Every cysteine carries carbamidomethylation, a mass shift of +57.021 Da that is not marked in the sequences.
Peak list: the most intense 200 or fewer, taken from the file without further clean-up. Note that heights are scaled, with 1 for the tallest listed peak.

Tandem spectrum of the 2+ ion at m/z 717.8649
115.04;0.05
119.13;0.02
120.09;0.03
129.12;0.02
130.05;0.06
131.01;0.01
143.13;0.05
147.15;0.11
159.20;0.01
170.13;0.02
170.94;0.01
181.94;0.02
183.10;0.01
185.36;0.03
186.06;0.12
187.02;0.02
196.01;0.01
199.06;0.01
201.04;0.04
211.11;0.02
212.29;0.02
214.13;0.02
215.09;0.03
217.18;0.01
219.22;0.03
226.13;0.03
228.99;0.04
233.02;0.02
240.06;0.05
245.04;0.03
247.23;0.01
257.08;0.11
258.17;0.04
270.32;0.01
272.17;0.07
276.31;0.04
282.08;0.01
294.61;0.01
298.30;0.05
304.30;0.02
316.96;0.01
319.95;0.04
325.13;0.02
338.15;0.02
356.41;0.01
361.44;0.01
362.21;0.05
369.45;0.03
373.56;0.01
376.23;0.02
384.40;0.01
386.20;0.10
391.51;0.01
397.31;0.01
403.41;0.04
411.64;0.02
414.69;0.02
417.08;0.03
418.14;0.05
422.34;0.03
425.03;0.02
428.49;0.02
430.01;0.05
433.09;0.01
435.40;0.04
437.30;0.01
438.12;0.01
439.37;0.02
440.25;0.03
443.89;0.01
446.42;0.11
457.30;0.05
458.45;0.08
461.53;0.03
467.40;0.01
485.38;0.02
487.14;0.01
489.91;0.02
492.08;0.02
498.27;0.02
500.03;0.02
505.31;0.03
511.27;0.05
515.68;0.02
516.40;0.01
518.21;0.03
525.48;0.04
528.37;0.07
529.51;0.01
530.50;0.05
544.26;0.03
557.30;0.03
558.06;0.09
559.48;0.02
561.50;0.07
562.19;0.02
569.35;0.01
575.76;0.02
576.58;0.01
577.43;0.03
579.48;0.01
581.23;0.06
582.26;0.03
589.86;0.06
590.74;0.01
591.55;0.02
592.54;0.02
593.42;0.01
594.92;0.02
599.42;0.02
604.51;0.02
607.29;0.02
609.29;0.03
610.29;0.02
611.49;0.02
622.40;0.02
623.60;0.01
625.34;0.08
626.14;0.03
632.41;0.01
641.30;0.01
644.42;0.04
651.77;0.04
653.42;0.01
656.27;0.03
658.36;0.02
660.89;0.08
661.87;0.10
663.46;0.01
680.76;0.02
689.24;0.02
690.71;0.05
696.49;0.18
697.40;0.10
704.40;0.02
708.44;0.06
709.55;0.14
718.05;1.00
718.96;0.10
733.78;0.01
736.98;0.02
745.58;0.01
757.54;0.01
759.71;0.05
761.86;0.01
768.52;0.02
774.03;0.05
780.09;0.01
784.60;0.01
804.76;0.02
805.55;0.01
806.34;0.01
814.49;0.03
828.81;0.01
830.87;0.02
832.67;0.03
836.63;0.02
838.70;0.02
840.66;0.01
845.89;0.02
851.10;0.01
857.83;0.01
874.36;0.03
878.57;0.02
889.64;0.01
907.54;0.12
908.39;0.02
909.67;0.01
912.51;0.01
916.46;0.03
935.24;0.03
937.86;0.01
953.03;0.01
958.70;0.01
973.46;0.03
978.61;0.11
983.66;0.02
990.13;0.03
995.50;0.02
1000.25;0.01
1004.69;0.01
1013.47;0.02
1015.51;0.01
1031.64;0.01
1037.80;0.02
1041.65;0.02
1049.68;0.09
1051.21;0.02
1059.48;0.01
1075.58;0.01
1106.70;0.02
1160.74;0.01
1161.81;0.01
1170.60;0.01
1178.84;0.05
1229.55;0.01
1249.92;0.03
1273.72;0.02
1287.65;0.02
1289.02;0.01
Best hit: (+43.01)-AAAEAAAKFDGIEK (prob. 0.85) / anything else (prob. 0.15)
Modified residues: carbamylation on the N-terminus; Calculated mass: 1433.7151 Da; Precursor mass error: +0.1 ppm; Matched intensity: 23%; Bond coverage: 12 of 13; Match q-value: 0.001; Stretches of unproven order: G11-I12
Peak identities:
m/z 115.04: b1
m/z 120.09: immonium F
m/z 147.15: y1
m/z 186.06: b2
m/z 257.08: b3
m/z 276.31: y2
m/z 386.20: b4
m/z 446.42: y4
m/z 457.30: b5
m/z 525.48: y10^2
m/z 528.37: b6
m/z 529.51: b6 M+1
m/z 561.50: y5
m/z 589.86: y11^2
m/z 599.42: b7
m/z 625.34: y12^2
m/z 660.89: y13^2
m/z 708.44: y6
m/z 836.63: y7
m/z 889.64: y8-18
m/z 907.54: y8
m/z 908.39: y8 M+1
m/z 978.61: y9
m/z 1031.64: y10-18
m/z 1049.68: y10
m/z 1160.74: y11-18
m/z 1161.81: y11-18 M+1

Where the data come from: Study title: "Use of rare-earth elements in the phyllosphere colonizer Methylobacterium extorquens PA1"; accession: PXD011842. The sample was prepared from Methylorubrum extorquens PA1. Recorded for this sample: strain: PA1; material: bacterial cells. The protease here was trypsin. Instrument: Orbitrap Fusion (fragmentation by HCD). Low-resolution MS/MS; allow 0.5 m/z on fragment masses.